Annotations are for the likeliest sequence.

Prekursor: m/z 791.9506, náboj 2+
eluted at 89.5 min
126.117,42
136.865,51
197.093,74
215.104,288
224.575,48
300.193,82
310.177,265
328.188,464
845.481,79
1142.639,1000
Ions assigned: 845.481: y8, 1142.639: y11 +PSI, 215.104: b2 +[Acetyl]-AT, 328.188: b3 +L, 197.093: b2-H2O, 310.177: b3-H2O, 300.193: a3
ID: [Acetyl]-ATLIPSIAC[Carbamidomethyl]LGVIGR - good
Precursor error: -2.9 ppm; Explained intensity: 94%; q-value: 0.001; Protein match: Sedlin (SMACR_06185, A0A8S8ZVD8); Location: 2-16; Species: Sordaria macrospora; Stretches of unproven order: A1-T2, P5-I7, A8-R15

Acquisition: The sample was obtained from Sordaria macrospora. Cleaved with trypsin. Fragmentation: HCD; instrument: Q Exactive HF.